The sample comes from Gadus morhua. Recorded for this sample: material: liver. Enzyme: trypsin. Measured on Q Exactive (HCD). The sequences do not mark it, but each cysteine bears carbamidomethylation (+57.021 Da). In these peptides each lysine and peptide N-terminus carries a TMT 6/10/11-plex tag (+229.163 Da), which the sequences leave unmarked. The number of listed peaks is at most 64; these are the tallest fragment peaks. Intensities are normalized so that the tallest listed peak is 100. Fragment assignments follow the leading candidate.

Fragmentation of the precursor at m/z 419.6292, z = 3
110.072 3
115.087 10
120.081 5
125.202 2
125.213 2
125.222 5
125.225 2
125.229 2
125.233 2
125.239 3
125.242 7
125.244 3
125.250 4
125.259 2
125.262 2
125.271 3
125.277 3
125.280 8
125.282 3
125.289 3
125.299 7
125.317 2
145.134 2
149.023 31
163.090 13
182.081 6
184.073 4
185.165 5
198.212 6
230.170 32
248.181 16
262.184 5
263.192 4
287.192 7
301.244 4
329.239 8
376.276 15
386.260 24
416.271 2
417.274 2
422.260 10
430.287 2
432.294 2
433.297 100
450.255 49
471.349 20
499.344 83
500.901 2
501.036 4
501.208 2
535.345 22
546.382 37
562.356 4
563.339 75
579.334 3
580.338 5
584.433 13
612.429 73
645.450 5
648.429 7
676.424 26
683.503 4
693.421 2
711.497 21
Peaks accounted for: y2 433.297; b3 499.344; b4 612.429; y3 546.382; whole tag 230.170; b2 386.260; b5 711.497; a3 471.349; y1 376.276; a4 584.433; b1 329.239; y4 645.450; a5 683.503; a1 301.244; y2-NH3 416.271
Suggested sequence: VGLLVIGK
How sure: 99%
Monoisotopic mass: 1255.8633 Da; Matched intensity: 52%; Backbone bonds with an ion: 7 of 7; Protein match: Hexose-6-phosphate dehydrogenase (glucose 1-dehydrogenase) (h6pd, A0A8C4ZNK7); Taxon: Gadus morhua; Precursor neutral mass: 1255.866 Da; Residues whose order the peaks leave open: none